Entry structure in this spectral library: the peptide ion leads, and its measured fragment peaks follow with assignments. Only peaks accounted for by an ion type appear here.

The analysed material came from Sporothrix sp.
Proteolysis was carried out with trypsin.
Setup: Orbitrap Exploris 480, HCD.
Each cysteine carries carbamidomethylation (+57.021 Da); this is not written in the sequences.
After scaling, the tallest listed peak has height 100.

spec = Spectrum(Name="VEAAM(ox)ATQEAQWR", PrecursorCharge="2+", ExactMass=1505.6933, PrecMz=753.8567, mz=[175.119,201.123,229.119,290.120,300.156,371.196,489.261,560.298,689.337,744.841,817.395,918.440,989.482,1072.521,1136.535,1143.555], ab=[87,69,76,19,61,22,20,23,45,19,51,82,100,43,23,26], assignment=["y1","a2","b2","AAM(ox) internal","b3","b4","y3","y4","y5","parent-18^2","y6","y7","y8","y9-64","y9","y10-64"])
Certainty: 99%

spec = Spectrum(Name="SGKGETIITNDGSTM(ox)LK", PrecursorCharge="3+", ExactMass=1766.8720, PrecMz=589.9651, mz=[129.102,130.086,147.113,230.114,542.255,560.269,588.335,652.336,655.343,673.354,767.362,881.400,982.455], ab=[100,18,29,14,15,33,18,30,28,68,26,18,18], assignment=["y1-18","y1-17","y1","b5^2","b6-18","b6","y6-64","y6","y12^2","b7","y7","y8","y9"])
Certainty: 99%